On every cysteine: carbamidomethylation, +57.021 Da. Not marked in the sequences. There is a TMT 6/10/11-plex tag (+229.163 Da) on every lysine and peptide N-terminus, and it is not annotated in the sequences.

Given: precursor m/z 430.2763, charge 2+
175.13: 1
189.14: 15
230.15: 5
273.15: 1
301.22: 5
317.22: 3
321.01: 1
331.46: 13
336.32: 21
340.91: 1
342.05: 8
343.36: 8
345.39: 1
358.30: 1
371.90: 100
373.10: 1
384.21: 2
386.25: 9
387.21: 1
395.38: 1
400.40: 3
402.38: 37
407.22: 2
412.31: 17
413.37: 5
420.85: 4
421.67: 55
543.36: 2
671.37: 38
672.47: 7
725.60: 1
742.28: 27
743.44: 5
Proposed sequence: VAGITGL
ID confidence: 35%
Close rivals: VAGITGI (prob. 35%)
Peak identities under the best match: 421.67: parent-18^2+; 671.37: b5; 189.14: y2; 672.47: b5 M+1; 301.22: a1; 400.40: b2

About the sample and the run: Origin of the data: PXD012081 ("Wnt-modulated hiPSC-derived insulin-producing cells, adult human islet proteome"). Sampled organism(s): Homo sapiens. Experimental condition: run type: fraction series; material: hiPSC-derived pancreatic endocrine cells and adult pancreatic islets (mixed in TMT pool); extract: basic pH reversed-phase peptide fraction. enzyme=trypsin. Run on Orbitrap Fusion, fragmented with CID. Fragments were measured at unit resolution, so match them within 0.5 m/z.